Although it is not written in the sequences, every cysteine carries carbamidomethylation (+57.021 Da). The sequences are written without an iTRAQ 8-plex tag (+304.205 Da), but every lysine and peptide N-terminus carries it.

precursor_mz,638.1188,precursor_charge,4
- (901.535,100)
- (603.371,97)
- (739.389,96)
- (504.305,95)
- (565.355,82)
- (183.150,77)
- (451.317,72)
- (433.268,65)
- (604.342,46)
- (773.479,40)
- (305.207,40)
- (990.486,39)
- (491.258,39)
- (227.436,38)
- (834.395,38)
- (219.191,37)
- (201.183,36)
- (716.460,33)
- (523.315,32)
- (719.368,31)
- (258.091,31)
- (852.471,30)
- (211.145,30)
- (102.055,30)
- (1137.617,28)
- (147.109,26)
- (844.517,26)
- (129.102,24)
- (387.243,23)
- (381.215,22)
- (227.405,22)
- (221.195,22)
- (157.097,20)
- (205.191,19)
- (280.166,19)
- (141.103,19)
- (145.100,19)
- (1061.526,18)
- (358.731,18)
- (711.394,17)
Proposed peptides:
1. QAVLGAGLPISTPCTTINK [almost certain]
Molecular formula: C98[13C]14H193N29[15N]2O33S; Monoisotopic mass: 2548.4508 Da; Backbone bonds with an ion: 10 of 18; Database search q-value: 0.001; Protein match: Acetyl-CoA acetyltransferase, mitochondrial (ACAT1, A0A8C2RP62); Protein positions: 146-164; Organism: Capra hircus
Matched peaks: int. LP-28 (183.150), int. LP (211.145), int. PC (258.091), b1 (433.268), y1 (451.317), b2 (504.305), y2 (565.355), b3 (603.371), y10-17(2+) (711.394), b4 (716.460), b5 (773.479), b6 (844.517), b7 (901.535), y7 (1137.617)

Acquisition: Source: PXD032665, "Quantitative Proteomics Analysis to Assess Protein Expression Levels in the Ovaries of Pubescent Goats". Sample source (organism): Capra hircus. Sample details: strain: Anhui white goat; material: ovary; itraq mix: prepubertal and pubertal ovaries. Digestion was done with trypsin. Instrument of acquisition: Q Exactive HF.